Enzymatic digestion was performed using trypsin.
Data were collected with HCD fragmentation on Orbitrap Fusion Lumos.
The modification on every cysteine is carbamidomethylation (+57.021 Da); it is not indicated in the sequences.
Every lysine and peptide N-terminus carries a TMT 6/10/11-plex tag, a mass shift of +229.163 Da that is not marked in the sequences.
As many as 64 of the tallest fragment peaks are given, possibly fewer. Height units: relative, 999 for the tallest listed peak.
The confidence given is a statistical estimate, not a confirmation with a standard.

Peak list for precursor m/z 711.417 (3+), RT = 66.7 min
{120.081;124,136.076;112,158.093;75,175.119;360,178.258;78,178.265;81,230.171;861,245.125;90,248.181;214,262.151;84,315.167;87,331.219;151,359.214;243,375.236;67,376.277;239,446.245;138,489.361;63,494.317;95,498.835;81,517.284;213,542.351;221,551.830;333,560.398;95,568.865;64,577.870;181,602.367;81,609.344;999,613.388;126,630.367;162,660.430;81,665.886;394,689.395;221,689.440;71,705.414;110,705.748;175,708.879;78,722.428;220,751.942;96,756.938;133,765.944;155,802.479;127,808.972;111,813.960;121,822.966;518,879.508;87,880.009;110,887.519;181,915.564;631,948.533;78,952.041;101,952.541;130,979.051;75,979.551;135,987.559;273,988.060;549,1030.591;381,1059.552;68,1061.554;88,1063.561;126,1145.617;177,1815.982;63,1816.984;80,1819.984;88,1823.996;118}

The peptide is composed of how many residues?
A total of 15 residues.

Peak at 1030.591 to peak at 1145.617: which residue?
Spacing 115.026 -> aspartate (D), residue mass 115.027.

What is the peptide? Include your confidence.
ESAIKDDLISNIISR (prob. 0.99)

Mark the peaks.
y1-17 = 158.093; y1 = 175.119; whole tag = 230.171; y2-17 = 245.125; y2 = 262.151; int ISN = 315.167; a1 = 331.219; b1 = 359.214; y3 = 375.236; b2 = 446.245; b5(2+) = 494.317; b3 = 517.284; b6(2+) = 551.830; y5 = 602.367; b7(2+) = 609.344; b4 = 630.367; b8(2+) = 665.886; y6 = 689.395; precursor-18(3+) = 705.414; precursor-17(3+) = 705.748; b9(2+) = 722.428; y11(2+) = 751.942; b10-18(2+) = 756.938; b10(2+) = 765.944; y7 = 802.479; b11-18(2+) = 813.960; b11(2+) = 822.966; b12(2+) = 879.508; b12(2+) iso1 = 880.009; y14(2+) = 887.519; y8 = 915.564; y9 = 1030.591; y10 = 1145.617

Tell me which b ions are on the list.
b1, b2, b3, b4, b5, b6, b7, b8, b9, b10, b11 and b12.

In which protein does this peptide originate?
Transmembrane protein 126A (H671_3g9106, A0A061IB23), residues 176 to 190; number of other genes with the same peptide: 1.

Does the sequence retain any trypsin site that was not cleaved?
1; cleavage was missed after K5.

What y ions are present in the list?
y1, y2, y3, y5, y6, y7, y8, y9, y10, y11 and y14.